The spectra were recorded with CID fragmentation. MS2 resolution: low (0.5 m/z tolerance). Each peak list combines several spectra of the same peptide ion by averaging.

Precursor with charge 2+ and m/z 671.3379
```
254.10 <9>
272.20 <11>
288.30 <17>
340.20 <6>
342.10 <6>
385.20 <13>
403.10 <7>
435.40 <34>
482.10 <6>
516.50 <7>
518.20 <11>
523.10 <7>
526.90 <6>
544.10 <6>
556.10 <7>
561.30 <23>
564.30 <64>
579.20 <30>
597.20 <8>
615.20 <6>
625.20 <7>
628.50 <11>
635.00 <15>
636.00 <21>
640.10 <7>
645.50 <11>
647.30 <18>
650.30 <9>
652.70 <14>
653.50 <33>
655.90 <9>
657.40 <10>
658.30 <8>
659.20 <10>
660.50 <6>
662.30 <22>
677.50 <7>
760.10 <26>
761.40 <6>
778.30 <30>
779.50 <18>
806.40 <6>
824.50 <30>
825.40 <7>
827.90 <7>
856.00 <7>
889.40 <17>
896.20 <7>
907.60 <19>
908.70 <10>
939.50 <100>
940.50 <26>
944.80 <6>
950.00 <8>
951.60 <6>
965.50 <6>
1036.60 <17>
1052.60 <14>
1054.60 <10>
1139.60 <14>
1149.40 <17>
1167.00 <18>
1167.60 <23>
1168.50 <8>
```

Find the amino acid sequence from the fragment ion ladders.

The precursor m/z of 671.3379 at charge 2+ translates to a neutral mass of 1340.661 Da.

For the y series, read from the C-terminus and start from water plus a proton (19.018):
y2 288.30: +269.28 = a gap consistent with L/I + R
y3 435.40: +147.10 = F
y4 564.30: +128.90 = E
y5 677.50: +113.20 = L/I
y6 824.50: +147.00 = F
y7 939.50: +115.00 = D
y8 1052.60: +113.10 = L/I
y9 1139.60: +87.00 = S
From the end of the y ladder to the whole peptide (MH+): 202.07 = a gap consistent with A + M, or C + V, or D + S, or T + T

We read the b series from the N-terminus, starting from a proton (1.007):
b? 403.10: +402.09 = unidentified residues
b? 518.20: +115.10 = D
b? 778.30: +260.10 = a gap consistent with E + M, or F + L/I, or L/I + M(+15.99), or P + Y
b? 1054.60: +276.30 = a gap consistent with E + F, or E + M(+15.99), or L/I + Y
b? 1167.60: +113.00 = L/I
Between the last b ion and the whole peptide (MH+ - H2O): 156.06 = R

What the steps support is [202.07 Da]SLDFLEFLR; they leave the rest open. L = Leu or Ile.

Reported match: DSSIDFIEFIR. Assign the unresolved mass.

Gap 202.07 -> DS (202.059)
Whole peptide: calculated 1340.661 Da, measured 1340.661.

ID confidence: firm, 99%
Annotation:
m/z 288.30: y2
m/z 435.40: y3
m/z 564.30: y4
m/z 677.50: y5
m/z 824.50: y6
m/z 939.50: y7
m/z 1052.60: y8
m/z 526.90: y8(2+)
m/z 1139.60: y9
m/z 403.10: b4
m/z 518.20: b5
m/z 778.30: b7
m/z 1054.60: b9
m/z 1167.60: b10
m/z 660.50: y5-17
m/z 806.40: y6-18
m/z 272.20: b3-18
m/z 385.20: b4-18
m/z 647.30: b6-18
m/z 761.40: b7-17
m/z 889.40: b8-18
m/z 662.30: precursor-18(2+)
m/z 825.40: y6 isotope
m/z 940.50: y7 isotope
m/z 1168.50: b10 isotope